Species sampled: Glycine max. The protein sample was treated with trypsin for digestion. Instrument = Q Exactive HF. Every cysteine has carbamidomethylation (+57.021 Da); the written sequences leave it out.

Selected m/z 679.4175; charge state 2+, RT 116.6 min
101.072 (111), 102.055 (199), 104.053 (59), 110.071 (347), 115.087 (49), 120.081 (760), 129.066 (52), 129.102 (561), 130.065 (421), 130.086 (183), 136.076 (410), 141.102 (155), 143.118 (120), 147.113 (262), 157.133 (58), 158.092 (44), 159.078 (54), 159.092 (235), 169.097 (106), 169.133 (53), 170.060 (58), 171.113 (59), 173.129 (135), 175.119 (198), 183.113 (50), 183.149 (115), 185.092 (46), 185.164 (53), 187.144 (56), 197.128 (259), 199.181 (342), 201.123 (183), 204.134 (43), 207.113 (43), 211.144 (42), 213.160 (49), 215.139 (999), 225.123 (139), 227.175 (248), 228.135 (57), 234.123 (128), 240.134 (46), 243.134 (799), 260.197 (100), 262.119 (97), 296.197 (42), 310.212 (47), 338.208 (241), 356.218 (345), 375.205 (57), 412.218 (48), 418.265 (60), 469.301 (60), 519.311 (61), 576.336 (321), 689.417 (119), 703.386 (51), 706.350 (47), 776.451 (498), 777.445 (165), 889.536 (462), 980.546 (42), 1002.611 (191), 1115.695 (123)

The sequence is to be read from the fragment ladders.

Charge 2+ and m/z 679.4175 put the neutral mass of the precursor at 1356.820 Da.

Reading from the C-terminal end, the y series starts at water plus a proton (19.018):
y1 147.113: +128.095 = K
y2 260.197: +113.084 = L/I
y4 418.265: +158.068 = a gap consistent with A + S, or G + T
y5 519.311: +101.046 = T
y6 576.336: +57.025 = G
y7 689.417: +113.081 = L/I
y8 776.451: +87.034 = S
y9 889.536: +113.085 = L/I
y10 1002.611: +113.075 = L/I
y11 1115.695: +113.084 = L/I
Mass difference, last y ion to MH+: 242.13 = a gap consistent with E + L/I, or K + N

b ladder as read from the N-terminus, with a proton (1.007) as the base:
b2 243.134: +242.127 = a gap consistent with E + L/I, or K + N
b3 356.218: +113.084 = L/I
b4 469.301: +113.083 = L/I

From these steps alone: [gap 242.127]LLLSLGT[gap 158.068]LK. Mass does not tell L from I, so L stands for either.

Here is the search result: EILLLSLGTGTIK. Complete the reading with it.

242.127 = EI (calculated 242.127)
158.068 = GT (calculated 158.069)
Whole peptide: calculated 1356.823 Da, measured 1356.820.

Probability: 99%
Ions assigned:
- y1, 147.11
- y2, 260.20
- y4, 418.27
- y5, 519.31
- y6, 576.34
- y7, 689.42
- y8, 776.45
- y9, 889.54
- y10, 1002.61
- y11, 1115.70
- b2, 243.13
- b3, 356.22
- b4, 469.30
- y1-H2O, 129.10
- y1-NH3, 130.09
- b2-H2O, 225.12
- b3-H2O, 338.21
- a1, 102.06
- a2, 215.14
- internal LG-CO, 143.12
- internal GT, 159.08
- internal LG, 171.11
- internal LS-CO, 173.13
- internal LS-H2O, 183.11
- internal IL-CO, 199.18
- internal LS, 201.12
- internal IL, 227.18